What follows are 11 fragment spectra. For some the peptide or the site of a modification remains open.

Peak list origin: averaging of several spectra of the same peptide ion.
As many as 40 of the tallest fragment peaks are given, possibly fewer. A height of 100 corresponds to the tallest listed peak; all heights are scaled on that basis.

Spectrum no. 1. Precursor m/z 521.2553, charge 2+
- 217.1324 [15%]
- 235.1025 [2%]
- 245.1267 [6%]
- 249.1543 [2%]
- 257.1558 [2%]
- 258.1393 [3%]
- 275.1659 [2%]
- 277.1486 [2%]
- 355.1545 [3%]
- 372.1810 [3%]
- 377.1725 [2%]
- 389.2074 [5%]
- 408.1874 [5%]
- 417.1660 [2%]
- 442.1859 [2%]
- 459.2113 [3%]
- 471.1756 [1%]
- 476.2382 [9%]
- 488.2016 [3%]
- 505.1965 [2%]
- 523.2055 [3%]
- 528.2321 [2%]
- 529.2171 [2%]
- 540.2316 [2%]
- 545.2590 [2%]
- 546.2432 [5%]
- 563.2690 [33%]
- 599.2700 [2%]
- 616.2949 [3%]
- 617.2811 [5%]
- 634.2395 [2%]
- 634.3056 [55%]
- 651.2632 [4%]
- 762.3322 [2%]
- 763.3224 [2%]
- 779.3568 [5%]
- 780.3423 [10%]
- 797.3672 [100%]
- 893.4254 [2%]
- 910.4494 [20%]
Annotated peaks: 275.1659 is y2 +QK | 389.2074 is y3 +N | 476.2382 is y4 +S | 563.2690 is y5 +S | 634.3056 is y6 +A | 797.3672 is y7 +Y | 910.4494 is y8 +L | 245.1267 is b2 +ML | 408.1874 is b3 +Y | 257.1558 is y2-H2O | 258.1393 is y2-NH3 | 372.1810 is y3-NH3 | 459.2113 is y4-NH3 | 545.2590 is y5-H2O | 546.2432 is y5-NH3 | 616.2949 is y6-H2O | 617.2811 is y6-NH3 | 779.3568 is y7-H2O | 780.3423 is y7-NH3 | 893.4254 is y8-NH3 | 217.1324 is a2 | 235.1025 is internal YA | 249.1543 is internal LY-CO | 277.1486 is internal LY | 417.1660 is internal SSNQ
Putative peptide: MLYASSNQK
P(correct): 0.99
Monoisotopic mass: 1040.4961 Da; Explained intensity: 90%

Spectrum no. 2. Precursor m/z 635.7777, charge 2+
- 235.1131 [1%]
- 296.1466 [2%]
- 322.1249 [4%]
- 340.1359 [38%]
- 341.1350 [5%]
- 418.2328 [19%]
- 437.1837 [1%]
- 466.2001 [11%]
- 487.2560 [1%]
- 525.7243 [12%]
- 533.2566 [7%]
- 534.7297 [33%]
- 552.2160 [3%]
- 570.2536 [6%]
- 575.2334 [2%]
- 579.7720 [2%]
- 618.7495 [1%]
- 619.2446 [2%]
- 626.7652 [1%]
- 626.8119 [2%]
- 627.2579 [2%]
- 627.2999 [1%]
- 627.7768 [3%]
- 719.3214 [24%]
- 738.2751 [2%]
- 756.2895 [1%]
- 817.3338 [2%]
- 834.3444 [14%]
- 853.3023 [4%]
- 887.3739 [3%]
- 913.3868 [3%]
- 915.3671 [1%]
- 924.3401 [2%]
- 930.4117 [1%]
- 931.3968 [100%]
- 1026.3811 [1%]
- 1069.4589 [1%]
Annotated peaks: 418.2328 is y4 | 533.2566 is y5 +N[+0.9840] | 719.3214 is y7 +GE | 834.3444 is y8 +D | 931.3968 is y9 +P | 466.2001 is y9²⁺ | 534.7297 is y10²⁺ +H | 570.2536 is y11²⁺ +A | 340.1359 is b3 +MAH | 437.1837 is b4 +P | 552.2160 is b5 +D | 738.2751 is b7 +GE | 853.3023 is b8 +N[+0.9840] | 924.3401 is b9 +A | 817.3338 is y8-NH3 | 913.3868 is y9-H2O | 525.7243 is y10-H2O²⁺ | 322.1249 is b3-H2O | 626.7652 is precursor-H2O²⁺ | 627.2579 is precursor-NH3²⁺ | 235.1131 is internal HP | 341.1350 is b3 iso1
Putative peptide: MAHPDGEN[+0.9840]ATAR
P(correct): 0.99
Monoisotopic mass: 1269.5408 Da; Explained intensity: 92%

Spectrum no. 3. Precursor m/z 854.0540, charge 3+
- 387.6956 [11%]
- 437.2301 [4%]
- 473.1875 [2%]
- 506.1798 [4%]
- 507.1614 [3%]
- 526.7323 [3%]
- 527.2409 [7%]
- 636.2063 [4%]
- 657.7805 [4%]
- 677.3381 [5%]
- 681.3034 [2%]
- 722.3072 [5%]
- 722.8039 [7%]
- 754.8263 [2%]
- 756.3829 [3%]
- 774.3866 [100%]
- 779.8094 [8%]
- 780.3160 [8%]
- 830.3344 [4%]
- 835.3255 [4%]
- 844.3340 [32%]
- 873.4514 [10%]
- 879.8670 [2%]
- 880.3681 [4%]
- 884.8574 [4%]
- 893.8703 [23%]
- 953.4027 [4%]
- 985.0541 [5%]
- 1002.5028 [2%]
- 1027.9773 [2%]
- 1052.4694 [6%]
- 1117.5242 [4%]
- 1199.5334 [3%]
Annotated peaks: 677.3381 is y7 | 774.3866 is y8 +P | 387.6956 is y8²⁺ | 873.4514 is y9 +V | 437.2301 is y9²⁺ | 1002.5028 is y10 +E | 1117.5242 is y11 +D | 681.3034 is y13²⁺ +DE | 754.8263 is y14²⁺ +F | 1027.9773 is y19²⁺ | 506.1798 is b5 | 953.4027 is b9 | 1052.4694 is b10 +V | 526.7323 is b10²⁺ | 1199.5334 is b11 +F | 657.7805 is b12²⁺ +D | 722.3072 is b13²⁺ +E | 779.8094 is b14²⁺ +D | 844.3340 is b15²⁺ +E | 893.8703 is b16²⁺ +V | 756.3829 is y8-H2O | 835.3255 is b15-H2O²⁺ | 884.8574 is b16-H2O²⁺ | 473.1875 is internal EDEV | 507.1614 is internal FDED | 527.2409 is internal PSGVDA | 722.8039 is b13²⁺ iso1 | 780.3160 is b14²⁺ iso1
Putative peptide: N[+0.9840]N[+0.9840]AGFPHNVVFDEDEVPSGVDATK
P(correct): 0.85
Monoisotopic mass: 2559.1401 Da; Explained intensity: 94%

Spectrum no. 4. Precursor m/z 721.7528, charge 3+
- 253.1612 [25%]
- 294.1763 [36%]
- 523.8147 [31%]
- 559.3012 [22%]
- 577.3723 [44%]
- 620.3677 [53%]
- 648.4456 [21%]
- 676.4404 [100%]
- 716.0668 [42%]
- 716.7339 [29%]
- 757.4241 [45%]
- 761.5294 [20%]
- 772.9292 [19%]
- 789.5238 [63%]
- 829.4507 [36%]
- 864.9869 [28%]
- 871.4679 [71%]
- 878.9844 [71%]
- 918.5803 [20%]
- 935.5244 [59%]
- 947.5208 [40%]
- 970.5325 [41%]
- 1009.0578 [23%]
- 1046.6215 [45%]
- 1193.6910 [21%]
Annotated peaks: 294.1763 is y2 +FK | 620.3677 is y6 | 757.4241 is y7 +H | 871.4679 is y8 +N | 970.5325 is y9 +V | 559.3012 is y10²⁺ +F | 947.5208 is y17²⁺ | 577.3723 is b5 | 676.4404 is b6 +V | 789.5238 is b7 +L | 1046.6215 is b9 +QE | 523.8147 is b9²⁺ | 1193.6910 is b10 +F | 829.4507 is b15²⁺ | 878.9844 is b16²⁺ +V | 935.5244 is b17²⁺ +I | 1009.0578 is b18²⁺ +F | 253.1612 is b2-NH3 | 648.4456 is a6 | 761.5294 is a7 | 716.0668 is precursor-NH3³⁺
Putative peptide: LRPPLVLQEFVNHGGVIFK
P(correct): 0.99
Monoisotopic mass: 2162.2364 Da; Explained intensity: 90%

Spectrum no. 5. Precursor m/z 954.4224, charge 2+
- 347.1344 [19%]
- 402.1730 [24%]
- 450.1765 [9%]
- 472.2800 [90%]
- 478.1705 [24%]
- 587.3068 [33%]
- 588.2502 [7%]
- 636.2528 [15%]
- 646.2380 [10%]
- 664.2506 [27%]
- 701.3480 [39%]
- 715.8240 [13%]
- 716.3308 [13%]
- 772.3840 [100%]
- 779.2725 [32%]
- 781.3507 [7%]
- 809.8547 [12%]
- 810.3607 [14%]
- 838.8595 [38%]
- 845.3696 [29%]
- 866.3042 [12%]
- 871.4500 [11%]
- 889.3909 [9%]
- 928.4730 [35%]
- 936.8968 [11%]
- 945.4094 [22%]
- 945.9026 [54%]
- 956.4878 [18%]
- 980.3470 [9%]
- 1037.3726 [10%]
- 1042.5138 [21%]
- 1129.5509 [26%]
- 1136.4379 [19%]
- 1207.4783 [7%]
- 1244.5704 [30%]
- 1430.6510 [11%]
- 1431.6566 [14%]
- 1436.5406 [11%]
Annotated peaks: 472.2800 is y4 | 587.3068 is y5 +D | 701.3480 is y6 +N | 772.3840 is y7 +A | 871.4500 is y8 +V | 928.4730 is y9 +G | 1042.5138 is y10 +N | 1129.5509 is y11 +S | 1244.5704 is y12 +D | 1430.6510 is y13 +W | 715.8240 is y13²⁺ | 781.3507 is y14²⁺ +M | 809.8547 is y15²⁺ +G | 845.3696 is y16²⁺ +A | 347.1344 is b4 | 478.1705 is b5 +M | 664.2506 is b6 +W | 779.2725 is b7 +D | 866.3042 is b8 +S | 980.3470 is b9 +N | 1037.3726 is b10 +G | 1136.4379 is b11 +V | 1207.4783 is b12 +A | 1436.5406 is b14 +ND | 646.2380 is b6-H2O | 450.1765 is a5 | 636.2528 is a6 | 945.4094 is precursor-H2O²⁺ | 945.9026 is precursor-NH3²⁺ | 716.3308 is y13²⁺ iso1 | 810.3607 is y15²⁺ iso1 | 1431.6566 is y13 iso1
Putative peptide: MSAGMWDSNGVANDPSLR
P(correct): 0.99
Monoisotopic mass: 1906.8302 Da; Explained intensity: 88%

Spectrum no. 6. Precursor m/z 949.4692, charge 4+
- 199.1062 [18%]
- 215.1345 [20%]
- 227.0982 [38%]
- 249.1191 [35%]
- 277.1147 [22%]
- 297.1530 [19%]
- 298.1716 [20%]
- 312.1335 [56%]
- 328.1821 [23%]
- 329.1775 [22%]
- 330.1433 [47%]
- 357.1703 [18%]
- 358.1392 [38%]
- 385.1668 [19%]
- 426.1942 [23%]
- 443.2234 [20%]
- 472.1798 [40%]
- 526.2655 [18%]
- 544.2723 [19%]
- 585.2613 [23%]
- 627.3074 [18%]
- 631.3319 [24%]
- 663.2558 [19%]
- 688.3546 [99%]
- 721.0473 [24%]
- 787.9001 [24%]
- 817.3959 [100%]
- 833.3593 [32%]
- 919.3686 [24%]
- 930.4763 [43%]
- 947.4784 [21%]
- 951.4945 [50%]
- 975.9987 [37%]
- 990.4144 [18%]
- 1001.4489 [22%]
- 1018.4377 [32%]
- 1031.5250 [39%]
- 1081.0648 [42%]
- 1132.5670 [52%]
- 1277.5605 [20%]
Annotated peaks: 951.4945 is y8 | 947.4784 is y16²⁺ | 975.9987 is y17²⁺ +G | 1081.0648 is y19²⁺ +PI | 721.0473 is y19³⁺ | 919.3686 is b9 | 1018.4377 is b10 +V | 297.1530 is internal PAQ | 328.1821 is internal IVD | 385.1668 is internal PEGT | 426.1942 is internal PAQE | 663.2558 is internal PEGTYD
Putative peptide: NAPEGTYDAVIVDSSDPIGPAQELFEKPFFQSVAR
P(correct): 0.60

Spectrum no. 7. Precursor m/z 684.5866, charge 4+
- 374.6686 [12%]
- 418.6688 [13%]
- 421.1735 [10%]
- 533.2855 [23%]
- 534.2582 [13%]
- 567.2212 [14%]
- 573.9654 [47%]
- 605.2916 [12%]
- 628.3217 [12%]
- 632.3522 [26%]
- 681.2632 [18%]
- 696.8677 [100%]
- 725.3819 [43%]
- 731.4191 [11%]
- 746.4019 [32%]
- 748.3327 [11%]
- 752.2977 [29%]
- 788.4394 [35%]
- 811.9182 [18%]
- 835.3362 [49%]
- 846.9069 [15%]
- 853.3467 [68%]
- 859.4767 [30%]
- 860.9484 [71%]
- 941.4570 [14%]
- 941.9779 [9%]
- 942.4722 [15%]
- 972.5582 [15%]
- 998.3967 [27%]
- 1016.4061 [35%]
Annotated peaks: 533.2855 is y5 | 632.3522 is y6 +V | 731.4191 is y7 +V | 788.4394 is y8 +G | 859.4767 is y9 +A | 972.5582 is y10 +I | 696.8677 is y14²⁺ | 746.4019 is y15²⁺ +V | 811.9182 is y16²⁺ +M | 573.9654 is y17³⁺ +P | 941.9779 is y18²⁺ +Y | 628.3217 is y18³⁺ | 567.2212 is b4 | 681.2632 is b5 +N | 752.2977 is b6 +A | 853.3467 is b7 +T | 1016.4061 is b8 +Y | 835.3362 is b7-H2O | 998.3967 is b8-H2O | 421.1735 is internal PGHE | 534.2582 is internal PGHEI | 605.2916 is internal PGHEIA | 942.4722 is y18²⁺ iso1
Putative peptide: NEWHNATYPMVPGHEIAGVVTEVGK
P(correct): 0.99
Monoisotopic mass: 2734.3173 Da; Explained intensity: 78%

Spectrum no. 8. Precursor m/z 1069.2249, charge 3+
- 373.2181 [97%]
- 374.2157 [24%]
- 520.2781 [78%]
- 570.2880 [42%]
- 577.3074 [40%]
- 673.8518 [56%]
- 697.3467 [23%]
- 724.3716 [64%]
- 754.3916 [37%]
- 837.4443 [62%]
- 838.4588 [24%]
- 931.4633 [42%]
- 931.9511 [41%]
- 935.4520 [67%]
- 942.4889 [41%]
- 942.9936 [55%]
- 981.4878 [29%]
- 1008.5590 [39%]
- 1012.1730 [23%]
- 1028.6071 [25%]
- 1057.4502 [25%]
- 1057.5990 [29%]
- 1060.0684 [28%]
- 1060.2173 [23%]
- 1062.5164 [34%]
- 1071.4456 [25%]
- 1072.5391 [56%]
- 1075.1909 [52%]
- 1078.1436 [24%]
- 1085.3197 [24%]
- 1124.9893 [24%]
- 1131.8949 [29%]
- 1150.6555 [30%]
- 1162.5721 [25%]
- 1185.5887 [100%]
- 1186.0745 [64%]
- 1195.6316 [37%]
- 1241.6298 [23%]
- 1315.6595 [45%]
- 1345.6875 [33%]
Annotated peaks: 373.2181 is y3 +PTR | 520.2781 is y4 +F | 577.3074 is y5 +G | 724.3716 is y6 +F | 837.4443 is y7 +L | 697.3467 is y13²⁺ | 981.4878 is y18²⁺ | 935.4520 is b9 | 1345.6875 is b13 | 942.4889 is b18²⁺ | 1241.6298 is b24²⁺ | 374.2157 is y3 iso1 | 838.4588 is y7 iso1 | 942.9936 is b18²⁺ iso1
Putative peptide: [+42.0106]-MGAPPKPDVPVITPQELAEADGILFGFPTR
P(correct): 0.85
Monoisotopic mass: 3204.6529 Da; Explained intensity: 40%

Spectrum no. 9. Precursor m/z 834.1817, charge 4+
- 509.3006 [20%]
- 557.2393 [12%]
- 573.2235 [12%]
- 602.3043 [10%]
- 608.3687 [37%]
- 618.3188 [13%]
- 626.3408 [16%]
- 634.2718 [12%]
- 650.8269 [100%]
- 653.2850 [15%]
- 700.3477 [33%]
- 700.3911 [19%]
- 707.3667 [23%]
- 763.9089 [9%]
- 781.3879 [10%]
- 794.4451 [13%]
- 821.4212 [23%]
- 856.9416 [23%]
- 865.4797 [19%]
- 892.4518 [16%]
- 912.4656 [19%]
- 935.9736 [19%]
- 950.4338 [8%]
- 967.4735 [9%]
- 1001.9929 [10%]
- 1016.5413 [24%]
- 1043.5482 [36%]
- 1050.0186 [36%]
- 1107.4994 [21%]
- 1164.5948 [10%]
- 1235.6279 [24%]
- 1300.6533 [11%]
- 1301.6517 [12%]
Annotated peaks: 700.3911 is y6 | 912.4656 is y8 +PD | 602.3043 is y11²⁺ +PGH | 1300.6533 is y12 +P | 650.8269 is y12²⁺ | 707.3667 is y13²⁺ +L | 763.9089 is y14²⁺ +L | 821.4212 is y15²⁺ +D | 856.9416 is y16²⁺ +A | 892.4518 is y17²⁺ +A | 935.9736 is y18²⁺ +S | 1050.0186 is y20²⁺ +PM | 700.3477 is y20³⁺ | 509.3006 is b6 | 608.3687 is b7 +V | 794.4451 is b8 +W | 865.4797 is b9 +A | 1164.5948 is b13 | 1235.6279 is b14 +A | 573.2235 is internal PMSAAD | 1301.6517 is y12 iso1
Putative peptide: LGVPAAVWAGGANAPMSAADLLPPGHPDPSVLER
P(correct): 0.90
Monoisotopic mass: 3332.6976 Da; Explained intensity: 72%

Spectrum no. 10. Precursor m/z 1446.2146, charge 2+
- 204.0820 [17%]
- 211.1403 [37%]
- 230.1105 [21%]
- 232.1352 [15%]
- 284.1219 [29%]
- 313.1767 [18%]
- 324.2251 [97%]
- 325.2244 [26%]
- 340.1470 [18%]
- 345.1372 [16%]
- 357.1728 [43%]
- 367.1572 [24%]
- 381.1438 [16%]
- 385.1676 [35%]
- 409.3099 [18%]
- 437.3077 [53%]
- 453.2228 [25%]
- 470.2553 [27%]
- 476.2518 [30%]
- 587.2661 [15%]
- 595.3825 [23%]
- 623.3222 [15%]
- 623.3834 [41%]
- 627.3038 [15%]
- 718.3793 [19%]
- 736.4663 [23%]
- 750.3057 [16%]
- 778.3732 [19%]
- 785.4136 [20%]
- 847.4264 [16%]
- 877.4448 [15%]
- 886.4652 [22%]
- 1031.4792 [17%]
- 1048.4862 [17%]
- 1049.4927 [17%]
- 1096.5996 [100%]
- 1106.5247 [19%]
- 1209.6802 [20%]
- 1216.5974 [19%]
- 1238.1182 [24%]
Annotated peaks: 476.2518 is y4 | 718.3793 is y6 +EL | 847.4264 is y7 +E | 1049.4927 is y9 +AM | 1106.5247 is y10 +G | 211.1403 is b2 +PL | 324.2251 is b3 +L | 437.3077 is b4 +L | 623.3834 is b5 +W | 736.4663 is b6 +L | 1031.4792 is y9-H2O | 409.3099 is a4 | 595.3825 is a5 | 325.2244 is b3 iso1
Putative peptide: PLLLWLNGGPGC[+57.0215]SSLGYGAMEELGPFR
P(correct): 0.90
Monoisotopic mass: 2890.4146 Da; Explained intensity: 41%

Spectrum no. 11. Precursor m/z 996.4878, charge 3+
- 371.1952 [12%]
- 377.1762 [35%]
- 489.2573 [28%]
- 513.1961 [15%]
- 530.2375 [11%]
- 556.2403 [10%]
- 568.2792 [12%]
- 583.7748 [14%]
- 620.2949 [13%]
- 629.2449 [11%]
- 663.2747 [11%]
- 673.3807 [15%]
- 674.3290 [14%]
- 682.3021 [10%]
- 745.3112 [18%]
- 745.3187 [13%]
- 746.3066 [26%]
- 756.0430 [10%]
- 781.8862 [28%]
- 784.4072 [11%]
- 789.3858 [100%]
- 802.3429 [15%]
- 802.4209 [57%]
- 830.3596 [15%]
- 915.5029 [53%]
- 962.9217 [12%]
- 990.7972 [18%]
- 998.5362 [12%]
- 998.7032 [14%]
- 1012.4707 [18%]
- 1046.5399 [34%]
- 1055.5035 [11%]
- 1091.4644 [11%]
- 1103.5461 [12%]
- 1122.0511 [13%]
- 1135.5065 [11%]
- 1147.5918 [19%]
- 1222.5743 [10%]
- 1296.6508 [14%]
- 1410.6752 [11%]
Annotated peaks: 489.2573 is y4 | 673.3807 is y6 +LA | 802.4209 is y7 +E | 915.5029 is y8 +L | 1046.5399 is y9 +M | 1147.5918 is y10 +T | 530.2375 is b5 | 745.3187 is b7 +NT | 802.3429 is b8 +G | 1012.4707 is b10 +PI | 1296.6508 is b13 +NLG | 1410.6752 is b14 +N | 784.4072 is y7-H2O | 1222.5743 is b12-NH3 | 990.7972 is precursor-NH3³⁺ | 663.2747 is internal PGEFTM
Putative peptide: LMNGNNTGPINLGNPGEFTMLELAEN[+0.9840]LI
P(correct): 0.90
Monoisotopic mass: 2986.4416 Da; Explained intensity: 43%

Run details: The sample is from Zea mays. Fragmentation = CID.